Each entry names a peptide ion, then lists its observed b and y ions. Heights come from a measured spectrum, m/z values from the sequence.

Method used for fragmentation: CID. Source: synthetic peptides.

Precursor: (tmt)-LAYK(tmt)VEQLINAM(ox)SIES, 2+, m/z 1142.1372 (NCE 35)
MZ=343.254|INT=0.020 b1
MZ=348.177|INT=0.010 y3
MZ=414.291|INT=0.030 b2
MZ=577.355|INT=0.030 b3
MZ=582.244|INT=0.040 y5
MZ=653.281|INT=0.020 y6
MZ=702.437|INT=0.230 b8^2
MZ=758.979|INT=0.470 b9^2
MZ=767.324|INT=0.030 y7
MZ=816.000|INT=0.400 b10^2
MZ=851.519|INT=0.500 b11^2
MZ=853.963|INT=0.020 y13^2
MZ=880.408|INT=0.020 y8
MZ=925.036|INT=0.600 b12^2
MZ=934.613|INT=0.150 b4
MZ=935.495|INT=0.040 y14^2
MZ=968.553|INT=0.500 b13^2
MZ=971.014|INT=0.020 y15^2
MZ=993.492|INT=0.080 y9
MZ=1025.095|INT=0.250 b14^2
MZ=1033.681|INT=0.180 b5
MZ=1089.616|INT=1.000 b15^2
MZ=1121.551|INT=0.010 y10
MZ=1162.724|INT=0.190 b6
MZ=1290.782|INT=0.200 b7
MZ=1403.866|INT=0.310 b8
MZ=1516.950|INT=0.520 b9
MZ=1630.993|INT=0.130 b10
MZ=1702.030|INT=0.110 b11
MZ=1706.920|INT=0.010 y13
MZ=1849.066|INT=0.010 b12
MZ=1869.983|INT=0.010 y14
MZ=1941.020|INT=0.020 y15

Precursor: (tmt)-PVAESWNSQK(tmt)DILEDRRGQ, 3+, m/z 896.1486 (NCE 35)
MZ=360.199|INT=0.040 y3
MZ=426.291|INT=0.040 b2
MZ=493.773|INT=0.110 y8^2
MZ=497.328|INT=0.050 b3
MZ=516.300|INT=0.280 y4
MZ=551.286|INT=0.020 y9^2
MZ=626.371|INT=0.090 b4
MZ=631.327|INT=0.030 y5
MZ=713.403|INT=0.030 b5
MZ=729.915|INT=0.030 y10^2
MZ=760.370|INT=0.040 y6
MZ=793.944|INT=0.080 y11^2
MZ=837.460|INT=0.070 y12^2
MZ=850.954|INT=0.610 b11^2
MZ=873.454|INT=0.020 y7
MZ=899.482|INT=0.010 b6
MZ=907.496|INT=0.050 b12^2
MZ=964.038|INT=0.100 b13^2
MZ=986.538|INT=0.130 y8
MZ=987.521|INT=0.060 y14^2
MZ=1013.525|INT=0.050 b7
MZ=1028.559|INT=0.200 b14^2
MZ=1031.037|INT=0.120 y15^2
MZ=1086.073|INT=1.000 b15^2
MZ=1095.559|INT=0.040 y16^2
MZ=1100.557|INT=0.030 b8
MZ=1101.565|INT=0.030 y9
MZ=1131.077|INT=0.090 y17^2
MZ=1164.123|INT=0.050 b16^2
MZ=1180.611|INT=0.030 y18^2
MZ=1228.616|INT=0.070 b9
MZ=1242.174|INT=0.020 b17^2
MZ=1270.685|INT=0.030 b18^2
MZ=1700.901|INT=0.070 b11

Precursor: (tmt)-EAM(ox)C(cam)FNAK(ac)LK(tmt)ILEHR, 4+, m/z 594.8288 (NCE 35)
MZ=175.119|INT=0.010 y1
MZ=277.656|INT=0.040 y4^2
MZ=312.178|INT=0.110 y2
MZ=334.198|INT=0.020 y5^2
MZ=359.213|INT=0.020 b1
MZ=430.250|INT=0.100 b2
MZ=436.617|INT=0.020 y8^3
MZ=441.220|INT=0.160 y3
MZ=460.296|INT=0.030 y9^3
MZ=498.310|INT=0.120 y10^3
MZ=512.827|INT=0.250 y6^2
MZ=547.333|INT=0.060 y11^3
MZ=554.305|INT=0.190 y4
MZ=569.369|INT=0.560 y7^2
MZ=570.642|INT=0.240 b10^3
MZ=577.285|INT=0.200 b3
MZ=608.337|INT=0.040 b11^3
MZ=620.289|INT=0.050 b8^2
MZ=646.032|INT=0.160 b12^3
MZ=649.688|INT=0.020 y13^3
MZ=654.422|INT=0.470 y8^2
MZ=667.389|INT=0.140 y5
MZ=673.367|INT=0.020 y14^3
MZ=676.831|INT=0.030 b9^2
MZ=689.940|INT=0.610 y9^2
MZ=734.732|INT=0.050 b14^3
MZ=737.316|INT=0.310 b4
MZ=746.962|INT=1.000 y10^2
MZ=820.496|INT=0.120 y11^2
MZ=855.460|INT=0.110 b10^2
MZ=884.384|INT=0.030 b5
MZ=900.511|INT=0.020 y12^2
MZ=912.002|INT=0.010 b11^2
MZ=974.029|INT=0.010 y13^2
MZ=998.427|INT=0.040 b6
MZ=1024.646|INT=0.020 y6
MZ=1033.065|INT=0.040 b13^2
MZ=1069.464|INT=0.100 b7

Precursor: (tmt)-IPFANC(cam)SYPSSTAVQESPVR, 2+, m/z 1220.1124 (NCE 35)
MZ=343.254|INT=0.040 b1
MZ=371.240|INT=0.010 y3
MZ=458.272|INT=0.090 y4
MZ=587.315|INT=0.070 y5
MZ=658.413|INT=0.050 b4
MZ=715.373|INT=0.100 y6
MZ=772.456|INT=0.050 b5
MZ=814.442|INT=0.060 y7
MZ=885.479|INT=0.070 y8
MZ=932.486|INT=0.050 b6
MZ=986.527|INT=0.060 y9
MZ=1019.518|INT=0.090 b7
MZ=1048.989|INT=0.130 y19^2
MZ=1073.559|INT=0.070 y10
MZ=1160.591|INT=0.050 y11
MZ=1182.582|INT=0.200 b8
MZ=1257.643|INT=1.000 y12
MZ=1366.666|INT=0.020 b10
MZ=1420.707|INT=0.160 y13
MZ=1453.698|INT=0.010 b11
MZ=1507.739|INT=0.160 y14
MZ=1554.746|INT=0.010 b12
MZ=1625.783|INT=0.030 b13
MZ=1667.769|INT=0.100 y15
MZ=1724.852|INT=0.040 b14
MZ=1781.812|INT=0.110 y16
MZ=1852.910|INT=0.080 b15
MZ=1981.953|INT=0.050 b16
MZ=1999.918|INT=0.020 y18

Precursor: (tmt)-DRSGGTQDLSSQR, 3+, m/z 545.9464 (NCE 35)
MZ=175.119|INT=0.050 y1
MZ=251.153|INT=0.020 b2^2
MZ=295.666|INT=0.010 y5^2
MZ=303.178|INT=0.050 y2
MZ=323.180|INT=0.010 b4^2
MZ=345.197|INT=0.030 b1
MZ=351.690|INT=0.010 b5^2
MZ=390.210|INT=0.030 y3
MZ=402.214|INT=0.040 b6^2
MZ=417.209|INT=0.010 y7^2
MZ=466.243|INT=0.050 b7^2
MZ=467.733|INT=0.050 y8^2
MZ=477.242|INT=0.140 y4
MZ=496.244|INT=0.020 y9^2
MZ=501.298|INT=0.050 b2
MZ=523.757|INT=1.000 b8^2
MZ=524.755|INT=0.310 y10^2
MZ=580.299|INT=0.080 b9^2
MZ=588.330|INT=0.030 b3
MZ=590.326|INT=0.310 y5
MZ=623.815|INT=0.120 b10^2
MZ=645.352|INT=0.010 b4
MZ=646.321|INT=0.070 y12^2
MZ=667.331|INT=0.040 b11^2
MZ=702.373|INT=0.030 b5
MZ=705.353|INT=0.060 y6
MZ=731.360|INT=0.160 b12^2
MZ=833.411|INT=0.020 y7
MZ=934.459|INT=0.010 y8
MZ=1135.534|INT=0.010 y11

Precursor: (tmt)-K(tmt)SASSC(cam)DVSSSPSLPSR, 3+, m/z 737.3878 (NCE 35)
MZ=280.164|INT=0.010 y5^2
MZ=294.218|INT=0.010 b1^2
MZ=328.690|INT=0.020 y6^2
MZ=337.734|INT=0.020 b2^2
MZ=359.204|INT=0.110 y3
MZ=373.252|INT=0.040 b3^2
MZ=416.768|INT=0.050 b4^2
MZ=460.284|INT=0.050 b5^2
MZ=472.288|INT=0.020 y4
MZ=540.300|INT=0.070 b6^2
MZ=559.320|INT=0.030 y5
MZ=587.428|INT=0.020 b1
MZ=597.813|INT=1.000 b7^2
MZ=647.347|INT=0.280 b8^2
MZ=656.373|INT=0.280 y6
MZ=674.460|INT=0.010 b2
MZ=690.863|INT=0.180 b9^2
MZ=743.405|INT=0.050 y7
MZ=745.497|INT=0.020 b3
MZ=768.852|INT=0.170 y15^2
MZ=777.895|INT=0.160 b11^2
MZ=812.368|INT=0.010 y16^2
MZ=826.422|INT=0.010 b12^2
MZ=830.437|INT=0.150 y8
MZ=832.529|INT=0.020 b4
MZ=869.938|INT=0.100 b13^2
MZ=917.469|INT=0.380 y9
MZ=919.561|INT=0.040 b5
MZ=926.480|INT=0.080 b14^2
MZ=1016.537|INT=0.240 y10
MZ=1018.522|INT=0.110 b16^2
MZ=1131.564|INT=0.040 y11
MZ=1194.619|INT=0.020 b7
MZ=1291.595|INT=0.010 y12
MZ=1293.687|INT=0.020 b8
MZ=1378.627|INT=0.010 y13
MZ=1467.751|INT=0.010 b10
MZ=1623.728|INT=0.010 y16

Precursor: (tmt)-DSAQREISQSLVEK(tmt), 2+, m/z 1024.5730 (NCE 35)
MZ=345.197|INT=0.020 b1
MZ=376.276|INT=0.070 y1
MZ=505.318|INT=0.060 y2
MZ=604.387|INT=0.040 y3
MZ=666.341|INT=0.020 b10^2
MZ=709.414|INT=0.010 y10^2
MZ=717.471|INT=0.020 y4
MZ=722.883|INT=0.010 b11^2
MZ=772.418|INT=0.030 b12^2
MZ=773.444|INT=0.010 y11^2
MZ=787.426|INT=0.020 b5
MZ=804.503|INT=0.040 y5
MZ=808.962|INT=0.010 y12^2
MZ=836.939|INT=0.030 b13^2
MZ=852.478|INT=1.000 y13^2
MZ=916.469|INT=0.030 b6
MZ=932.561|INT=0.020 y6
MZ=1132.677|INT=0.030 y8
MZ=1244.643|INT=0.030 b9
MZ=1261.720|INT=0.030 y9
MZ=1331.675|INT=0.010 b10
MZ=1417.821|INT=0.010 y10
MZ=1444.759|INT=0.020 b11
MZ=1543.828|INT=0.040 b12
MZ=1672.870|INT=0.070 b13
MZ=1703.949|INT=0.020 y13

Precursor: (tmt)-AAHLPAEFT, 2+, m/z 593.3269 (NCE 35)
MZ=267.134|INT=0.020 y2
MZ=311.697|INT=0.050 b4^2
MZ=360.224|INT=0.060 b5^2
MZ=372.244|INT=0.030 b2
MZ=396.177|INT=0.130 y3
MZ=460.264|INT=1.000 b7^2
MZ=509.303|INT=0.210 b3
MZ=533.798|INT=1.000 b8^2
MZ=564.266|INT=0.410 y5
MZ=622.387|INT=0.720 b4
MZ=677.350|INT=0.070 y6
MZ=790.477|INT=0.040 b6
MZ=919.520|INT=0.060 b7

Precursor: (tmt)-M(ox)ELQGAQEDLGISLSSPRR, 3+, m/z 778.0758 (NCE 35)
MZ=543.325|INT=1.000 y10^2
MZ=600.838|INT=0.111 y11^2
MZ=747.391|INT=0.222 b4
MZ=1079.554|INT=0.111 b18^2
MZ=1247.578|INT=0.222 b9

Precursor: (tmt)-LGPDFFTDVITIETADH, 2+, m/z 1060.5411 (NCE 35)
MZ=342.141|INT=0.114 y3
MZ=343.254|INT=0.102 b1
MZ=400.276|INT=0.125 b2
MZ=443.188|INT=0.171 y4
MZ=497.328|INT=0.068 b3
MZ=572.231|INT=0.193 y5
MZ=607.799|INT=0.080 y11^2
MZ=612.355|INT=0.830 b4
MZ=681.333|INT=0.114 y12^2
MZ=685.315|INT=0.205 y6
MZ=754.867|INT=0.023 y13^2
MZ=759.424|INT=0.261 b5
MZ=786.363|INT=0.421 y7
MZ=812.380|INT=0.091 y14^2
MZ=860.907|INT=0.296 y15^2
MZ=889.418|INT=0.068 y16^2
MZ=899.447|INT=0.239 y8
MZ=906.492|INT=0.409 b6
MZ=998.515|INT=0.568 y9
MZ=1007.540|INT=0.250 b7
MZ=1113.542|INT=0.068 y10
MZ=1122.567|INT=0.796 b8
MZ=1214.590|INT=0.136 y11
MZ=1221.635|INT=0.579 b9
MZ=1334.719|INT=0.716 b10
MZ=1361.658|INT=0.091 y12
MZ=1435.767|INT=0.284 b11
MZ=1508.727|INT=0.364 y13
MZ=1548.851|INT=0.273 b12
MZ=1623.754|INT=0.102 y14
MZ=1677.894|INT=0.296 b13
MZ=1720.807|INT=0.068 y15
MZ=1777.828|INT=0.148 y16
MZ=1778.941|INT=0.159 b14
MZ=1849.979|INT=0.171 b15
MZ=1965.005|INT=1.000 b16